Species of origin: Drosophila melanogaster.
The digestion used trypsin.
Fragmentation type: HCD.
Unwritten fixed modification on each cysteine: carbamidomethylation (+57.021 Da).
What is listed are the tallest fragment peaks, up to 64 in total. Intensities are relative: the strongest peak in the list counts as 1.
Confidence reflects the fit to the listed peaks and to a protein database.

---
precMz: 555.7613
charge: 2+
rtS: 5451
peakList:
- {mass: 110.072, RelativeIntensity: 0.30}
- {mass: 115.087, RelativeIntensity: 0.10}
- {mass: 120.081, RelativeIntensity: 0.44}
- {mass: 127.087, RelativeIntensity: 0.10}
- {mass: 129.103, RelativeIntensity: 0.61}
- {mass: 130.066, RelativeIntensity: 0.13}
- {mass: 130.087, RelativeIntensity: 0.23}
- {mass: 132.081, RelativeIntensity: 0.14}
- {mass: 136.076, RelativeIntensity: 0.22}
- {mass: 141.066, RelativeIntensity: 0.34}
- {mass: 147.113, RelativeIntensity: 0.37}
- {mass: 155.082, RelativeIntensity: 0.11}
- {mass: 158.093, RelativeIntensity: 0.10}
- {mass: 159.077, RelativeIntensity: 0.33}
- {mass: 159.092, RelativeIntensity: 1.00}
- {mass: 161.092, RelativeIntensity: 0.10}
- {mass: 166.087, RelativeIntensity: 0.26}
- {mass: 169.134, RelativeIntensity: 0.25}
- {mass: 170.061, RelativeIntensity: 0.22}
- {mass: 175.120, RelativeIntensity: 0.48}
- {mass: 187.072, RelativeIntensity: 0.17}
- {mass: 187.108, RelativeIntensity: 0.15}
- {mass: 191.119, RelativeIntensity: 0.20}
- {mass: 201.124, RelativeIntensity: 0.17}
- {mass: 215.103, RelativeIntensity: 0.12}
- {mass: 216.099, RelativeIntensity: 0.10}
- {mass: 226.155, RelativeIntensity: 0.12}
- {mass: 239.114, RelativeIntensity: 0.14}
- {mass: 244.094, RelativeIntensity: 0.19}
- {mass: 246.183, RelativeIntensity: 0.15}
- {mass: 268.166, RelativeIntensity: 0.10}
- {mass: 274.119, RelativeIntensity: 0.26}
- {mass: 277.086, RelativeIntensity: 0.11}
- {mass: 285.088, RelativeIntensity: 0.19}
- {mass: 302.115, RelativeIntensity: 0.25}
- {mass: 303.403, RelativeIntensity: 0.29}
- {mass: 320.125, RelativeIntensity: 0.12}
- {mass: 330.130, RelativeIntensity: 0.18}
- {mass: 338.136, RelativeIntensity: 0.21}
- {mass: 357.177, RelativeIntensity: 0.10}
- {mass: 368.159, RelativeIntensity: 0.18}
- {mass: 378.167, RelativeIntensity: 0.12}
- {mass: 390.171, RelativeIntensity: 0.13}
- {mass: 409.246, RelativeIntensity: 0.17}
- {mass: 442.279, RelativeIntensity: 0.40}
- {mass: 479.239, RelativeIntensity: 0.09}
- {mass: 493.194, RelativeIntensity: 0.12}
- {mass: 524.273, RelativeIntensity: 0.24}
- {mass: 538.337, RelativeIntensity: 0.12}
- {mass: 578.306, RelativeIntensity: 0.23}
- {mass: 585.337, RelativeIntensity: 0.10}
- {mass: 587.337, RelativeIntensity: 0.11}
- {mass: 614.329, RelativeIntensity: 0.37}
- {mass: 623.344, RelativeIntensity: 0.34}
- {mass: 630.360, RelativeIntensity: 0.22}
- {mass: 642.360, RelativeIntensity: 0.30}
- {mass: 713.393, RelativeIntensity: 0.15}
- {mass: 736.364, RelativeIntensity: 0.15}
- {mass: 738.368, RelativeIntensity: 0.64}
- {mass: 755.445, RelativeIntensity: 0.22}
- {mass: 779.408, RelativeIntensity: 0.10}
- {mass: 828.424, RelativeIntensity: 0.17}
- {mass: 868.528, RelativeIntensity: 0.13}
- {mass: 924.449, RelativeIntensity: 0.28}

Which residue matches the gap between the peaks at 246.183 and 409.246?
The peaks are 163.063 apart, matching tyrosine (Y) with residue mass 163.063.

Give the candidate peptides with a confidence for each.
ADWDVDYVK - 99%

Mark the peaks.
* 159.092 = Imm-W
* 738.368 = y6
* 129.103 = y1-H2O
* 147.113 = y1
* 623.344 = y5
* 159.077 = a2
* 924.449 = y7
* 524.273 = y4
* 130.087 = y1-NH3
* 136.076 = Imm-Y
* 330.130 = internal DVD
* 187.072 = b2
* 409.246 = y3
* 246.183 = y2
* 378.167 = internal VDY
* 493.194 = internal DVDY

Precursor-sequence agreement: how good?
A theoretical m/z of 555.7587 puts the error at +4.6 ppm.

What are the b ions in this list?
b2.

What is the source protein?
Alpha-galactosidase (CT24026, Q7K127), residues 153 to 161.